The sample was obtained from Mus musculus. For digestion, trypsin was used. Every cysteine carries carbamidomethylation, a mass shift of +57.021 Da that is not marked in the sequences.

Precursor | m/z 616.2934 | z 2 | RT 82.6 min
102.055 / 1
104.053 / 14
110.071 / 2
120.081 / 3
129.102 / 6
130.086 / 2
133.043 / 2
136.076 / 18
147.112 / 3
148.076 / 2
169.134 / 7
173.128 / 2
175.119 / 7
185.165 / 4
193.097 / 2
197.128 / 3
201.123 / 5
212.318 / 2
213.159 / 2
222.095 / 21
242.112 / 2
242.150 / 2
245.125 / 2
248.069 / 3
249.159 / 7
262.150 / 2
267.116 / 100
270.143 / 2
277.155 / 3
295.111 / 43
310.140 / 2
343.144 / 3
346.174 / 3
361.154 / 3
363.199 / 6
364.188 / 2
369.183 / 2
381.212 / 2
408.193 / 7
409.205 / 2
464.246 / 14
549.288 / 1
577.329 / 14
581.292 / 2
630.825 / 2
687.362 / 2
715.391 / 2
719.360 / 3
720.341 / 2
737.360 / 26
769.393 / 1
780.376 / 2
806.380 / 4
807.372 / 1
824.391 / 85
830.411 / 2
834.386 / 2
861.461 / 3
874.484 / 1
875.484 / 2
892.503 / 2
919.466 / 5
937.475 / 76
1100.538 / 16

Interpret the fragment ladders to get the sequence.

The precursor is at m/z 616.2934, its charge is 2+, and its neutral mass is 1230.572 Da.

The y-ion series, read from the C-terminus, with a start of 19.018 (water plus a proton):
y1 175.119: +156.101 = R
y2 262.150: +87.031 = S
y3 363.199: +101.049 = T
y4 464.246: +101.047 = T
y5 577.329: +113.083 = L/I
y6 737.360: +160.031 = C(+57.02)
y7 824.391: +87.031 = S
y8 937.475: +113.084 = L/I
y9 1100.538: +163.063 = Y
Gap from the last y ion to MH+: 131.04 = M

b fragments, read from the N-terminus, starting with one proton (1.007):
b2 295.111: +294.104 = a gap that fits F + M(+15.99), or M + Y (order open)
b3 408.193: +113.082 = L/I

MYLSCLTTSR, calculated mass 1230.574 Da, is the peptide that was matched. The steps do not tell L from I, so the letters chosen there are not shown by the ladders.

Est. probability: 99%
Peak assignments: imm(M) (104.053); imm(C(cam)) (133.043); imm(Y) (136.076); LS-CO internal (173.128); y1 (175.119); LS internal (201.123); y2-NH3 (245.125); SC internal (248.069); YL-CO internal (249.159); y2 (262.150); a2 (267.116); YL internal (277.155); b2 (295.111); LSC-H2O internal (343.144); y3-NH3 (346.174); LSC internal (361.154); y3 (363.199); YLS internal (364.188); y6(2+) (369.183); b3 (408.193); y4 (464.246); y5 (577.329); y6 (737.360); y7-H2O (806.380); y7-NH3 (807.372); y7 (824.391); y8-H2O (919.466); y8 (937.475); y9 (1100.538)